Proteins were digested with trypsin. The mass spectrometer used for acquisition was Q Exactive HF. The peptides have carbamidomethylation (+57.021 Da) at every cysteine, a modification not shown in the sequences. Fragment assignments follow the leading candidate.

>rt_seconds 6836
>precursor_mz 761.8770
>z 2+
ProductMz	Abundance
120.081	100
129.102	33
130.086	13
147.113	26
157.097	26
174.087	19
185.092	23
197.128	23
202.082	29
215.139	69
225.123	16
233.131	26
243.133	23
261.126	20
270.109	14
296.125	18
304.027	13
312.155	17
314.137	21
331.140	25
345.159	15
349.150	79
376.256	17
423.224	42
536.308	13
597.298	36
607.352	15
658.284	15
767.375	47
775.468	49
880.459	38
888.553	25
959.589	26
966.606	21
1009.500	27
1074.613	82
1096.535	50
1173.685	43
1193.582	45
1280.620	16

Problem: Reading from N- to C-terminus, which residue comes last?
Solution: K, that is, lysine.

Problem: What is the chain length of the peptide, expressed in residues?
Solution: It contains 13 residues.

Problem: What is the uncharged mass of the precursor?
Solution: Taking the proton mass 1.00728 off the m/z and then multiplying by 2 gives 1521.739 Da.

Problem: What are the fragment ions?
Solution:
y(1)	147.113
y(3)	423.224
y(4)	536.308
y(6)	767.375
y(7)	880.459
y(8)	1009.500
y(9)	1096.535
y(10)	1193.582
y(10)^2	597.298
y(11)	1280.620
b(2)	243.133
y(1)-H2O	129.102
y(1)-NH3	130.086
b(2)-H2O	225.123
b(3)-H2O	312.155
a(2)	215.139
int. SP-CO	157.097
int. SP	185.092
int. PSE-H2O	296.125
int. PSE	314.137
int. ICA	345.159
int. PSEICA	658.284
imm F	120.081

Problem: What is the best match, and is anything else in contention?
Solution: ELSPSEICAIFEK, 99%

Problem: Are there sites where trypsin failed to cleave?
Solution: Zero missed sites.